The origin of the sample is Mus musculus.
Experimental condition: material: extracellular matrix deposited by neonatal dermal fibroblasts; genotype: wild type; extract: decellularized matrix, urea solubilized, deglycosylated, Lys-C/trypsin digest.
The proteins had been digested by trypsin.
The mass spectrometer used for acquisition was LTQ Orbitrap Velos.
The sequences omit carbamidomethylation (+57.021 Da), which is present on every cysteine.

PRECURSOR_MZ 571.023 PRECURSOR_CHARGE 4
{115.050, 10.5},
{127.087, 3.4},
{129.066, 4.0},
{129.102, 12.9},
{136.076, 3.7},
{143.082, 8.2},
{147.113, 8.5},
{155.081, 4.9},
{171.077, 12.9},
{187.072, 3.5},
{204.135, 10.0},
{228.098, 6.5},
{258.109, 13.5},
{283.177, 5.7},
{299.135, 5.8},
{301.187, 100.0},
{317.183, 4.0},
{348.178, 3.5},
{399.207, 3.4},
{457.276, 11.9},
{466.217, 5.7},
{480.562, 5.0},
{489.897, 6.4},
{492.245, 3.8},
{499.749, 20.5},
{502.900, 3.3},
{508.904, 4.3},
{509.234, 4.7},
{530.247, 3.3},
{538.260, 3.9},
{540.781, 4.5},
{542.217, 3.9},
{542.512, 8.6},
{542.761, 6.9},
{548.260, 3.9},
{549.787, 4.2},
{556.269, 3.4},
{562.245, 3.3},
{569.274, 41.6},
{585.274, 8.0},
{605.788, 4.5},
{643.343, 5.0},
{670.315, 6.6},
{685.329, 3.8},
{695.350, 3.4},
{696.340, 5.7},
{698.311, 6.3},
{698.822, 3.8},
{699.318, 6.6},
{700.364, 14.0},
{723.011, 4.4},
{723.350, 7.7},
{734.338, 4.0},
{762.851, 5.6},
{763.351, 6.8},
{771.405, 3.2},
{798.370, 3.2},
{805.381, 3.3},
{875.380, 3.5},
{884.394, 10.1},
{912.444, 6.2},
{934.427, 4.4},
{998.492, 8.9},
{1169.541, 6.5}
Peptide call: GGP[Oxidation]GSP[Oxidation]GP[Oxidation]KGEKGEP[Oxidation]GGAGADGVPGK (prob. 0.40)
Measured neutral mass: 2280.063 Da
Peak identities: b2 115.050, internal-PG-CO 127.087, internal-GA 129.066, y1-H2O 129.102, internal-GP[Oxidation]-CO 143.082, y1 147.113, internal-PG 155.081, internal-GP[Oxidation] 171.077, internal-GE 187.072, y2 204.135, b3 228.098, internal-P[Oxidation]GS 258.109, y3-H2O 283.177, internal-P[Oxidation]GGA 299.135, y3 301.187, y5 457.276, b15+++ 466.217, y12++ 499.749, b7 542.217, y24++++ 542.512, y24++++ isotope 542.761, y7 643.343, y23+++ 685.329, b15++ 698.822, y8 700.364, y24+++ 723.011, y24+++ isotope 723.350, y9 771.405, y12 998.492